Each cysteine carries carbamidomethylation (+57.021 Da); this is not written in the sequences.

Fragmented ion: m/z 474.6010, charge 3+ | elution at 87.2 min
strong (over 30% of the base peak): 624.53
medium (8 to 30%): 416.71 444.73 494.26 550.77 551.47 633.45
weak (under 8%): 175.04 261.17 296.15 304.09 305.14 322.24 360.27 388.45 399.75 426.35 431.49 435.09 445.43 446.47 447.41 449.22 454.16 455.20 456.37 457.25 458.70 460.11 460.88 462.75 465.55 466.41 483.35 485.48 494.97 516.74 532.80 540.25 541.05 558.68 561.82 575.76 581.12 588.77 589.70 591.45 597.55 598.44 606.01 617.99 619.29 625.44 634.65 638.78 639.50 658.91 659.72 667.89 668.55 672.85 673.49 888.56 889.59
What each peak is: y(8) 888.56 | y(8) 2+ 444.73 | y(9) 2+ +V 494.26 | y(10) 2+ +L 550.77 | y(11) 2+ +F 624.53 | y(12) 2+ +S 667.89 | b(2) +SS 175.04 | b(3) +F 322.24 | b(3)-H2O 304.09 | b(8) 2+ or y(11) 3+ 416.71 | y(8) isotope 889.59
Peptide candidates: {"SSFLVPSLIEGHK[Label:13C(6)15N(2)]": "99%"}
Mods: a heavy SILAC label on K13
Elemental formula: C59[13C]6H104N14[15N]2O19
Theoretical neutral mass: 1420.7806 Da
Mass error: +0.4 ppm
Intensity explained: 57%
Backbone bonds with an ion: 5 of 12
Taxon: Staphylococcus aureus
Precursor neutral mass: 1420.781 Da
Order not fixed by the main ion series: P6-K13

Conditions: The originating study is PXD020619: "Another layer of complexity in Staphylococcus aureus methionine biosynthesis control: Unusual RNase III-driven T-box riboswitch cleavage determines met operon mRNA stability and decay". Sample: Staphylococcus aureus subsp. aureus str. Newman. The proteins had been digested by trypsin. Fragmentation = CID. Fragments were measured at unit resolution, so match them within 0.5 m/z.